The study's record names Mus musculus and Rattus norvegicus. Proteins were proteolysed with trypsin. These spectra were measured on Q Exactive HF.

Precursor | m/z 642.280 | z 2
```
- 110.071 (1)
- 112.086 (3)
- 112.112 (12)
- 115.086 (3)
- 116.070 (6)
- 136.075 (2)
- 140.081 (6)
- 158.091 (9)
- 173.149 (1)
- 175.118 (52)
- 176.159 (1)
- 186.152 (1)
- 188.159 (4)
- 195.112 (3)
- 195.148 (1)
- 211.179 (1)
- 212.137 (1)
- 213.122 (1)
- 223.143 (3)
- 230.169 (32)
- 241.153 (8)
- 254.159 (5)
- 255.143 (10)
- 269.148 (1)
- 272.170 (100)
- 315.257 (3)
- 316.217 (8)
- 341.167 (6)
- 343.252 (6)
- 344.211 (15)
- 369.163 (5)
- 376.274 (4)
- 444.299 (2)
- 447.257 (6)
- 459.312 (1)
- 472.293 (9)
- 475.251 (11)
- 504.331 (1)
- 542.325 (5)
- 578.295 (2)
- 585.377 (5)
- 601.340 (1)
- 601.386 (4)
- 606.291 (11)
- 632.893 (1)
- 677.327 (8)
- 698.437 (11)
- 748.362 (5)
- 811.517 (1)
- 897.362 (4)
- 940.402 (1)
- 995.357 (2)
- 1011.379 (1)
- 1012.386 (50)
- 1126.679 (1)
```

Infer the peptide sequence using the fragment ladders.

Precursor (2+) at m/z 642.280: neutral mass 1282.545 Da.

From the N-terminus, the b series, with one proton (1.007) as its origin:
b1 344.211: +343.204 = N with the terminal +229.16
b2 475.251: +131.040 = M
b3 606.291: +131.040 = M
b4 677.327: +71.036 = A
b5 748.362: +71.035 = A
b6 897.362: +149.000 = C(+45.99)
b7 1012.386: +115.024 = D
Final b -> MH+ less water: 253.16 = possibly P + R (order not shown)

Putting the steps together: (+229.16)-NMMAAC(+45.99)D[253.16 Da]. This is not a full sequence.

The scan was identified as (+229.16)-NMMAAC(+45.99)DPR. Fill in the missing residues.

253.16 Da is PR, whose residues add up to 253.154.
Peptide mass: 1282.549 Da (calculated).

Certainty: 0.99
Fragment matches: 175.118 y(1) | 272.170 y(2) | 344.211 b(1) | 475.251 b(2) | 606.291 b(3) | 677.327 b(4) | 748.362 b(5) | 897.362 b(6) | 1012.386 b(7) | 158.091 y(1)-NH3 | 254.159 y(2)-H2O | 255.143 y(2)-NH3 | 995.357 b(7)-NH3 | 316.217 a(1) | 447.257 a(2) | 578.295 a(3) | 112.086 imm(R-NH3) | 230.169 intact tag